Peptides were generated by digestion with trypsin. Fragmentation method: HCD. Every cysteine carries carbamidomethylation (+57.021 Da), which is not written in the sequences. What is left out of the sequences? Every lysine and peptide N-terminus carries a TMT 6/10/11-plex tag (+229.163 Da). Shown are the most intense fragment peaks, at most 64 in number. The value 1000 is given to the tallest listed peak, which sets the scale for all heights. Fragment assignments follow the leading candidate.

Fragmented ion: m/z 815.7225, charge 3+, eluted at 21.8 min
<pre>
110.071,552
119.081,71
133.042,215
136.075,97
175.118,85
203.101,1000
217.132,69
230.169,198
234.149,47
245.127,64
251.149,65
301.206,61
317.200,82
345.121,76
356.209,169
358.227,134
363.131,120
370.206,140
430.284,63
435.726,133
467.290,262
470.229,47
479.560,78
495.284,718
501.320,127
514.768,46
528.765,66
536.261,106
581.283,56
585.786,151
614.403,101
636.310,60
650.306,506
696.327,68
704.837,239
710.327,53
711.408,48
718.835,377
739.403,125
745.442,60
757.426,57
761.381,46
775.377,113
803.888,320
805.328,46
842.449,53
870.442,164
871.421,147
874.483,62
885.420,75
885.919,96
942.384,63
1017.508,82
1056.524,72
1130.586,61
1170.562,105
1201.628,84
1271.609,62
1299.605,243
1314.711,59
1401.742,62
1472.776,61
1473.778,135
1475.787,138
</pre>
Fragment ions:
203.101	y2
363.131	y3
301.206	b1
358.227	b2
495.284	b3
739.403	b5
370.206	b5^2
870.442	b6
435.726	b6^2
1056.524	b7
528.765	b7^2
1170.562	b8
585.786	b8^2
1299.605	b9
650.306	b9^2
718.835	b10^2
775.377	b11^2
803.888	b12^2
885.420	b13^2
345.121	y3-H2O
710.327	b10-NH3^2
467.290	a3
711.408	a5
842.449	a6
1271.609	a9
217.132	internal-PF-CO
245.127	internal-PF
251.149	internal-HL
805.328	internal-PFMWNE
110.071	imm H
133.042	imm C(cam)
136.075	imm Y
230.169	intact tag
885.919	b13^2+i
Possible peptides:
* AGHPFMWNEHLGYVLTCPS: 99%
Modified residues: only the fixed ones
Formula: C109[13C]4H162N27[15N]O29S2
Precursor error: -6.2 ppm
Bond coverage: 14 of 18
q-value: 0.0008
Measured neutral mass: 2444.146 Da
Specificity: one end was not made by the enzyme
Residues whose order the peaks leave open: P4-F5, V14-T16, P18-S19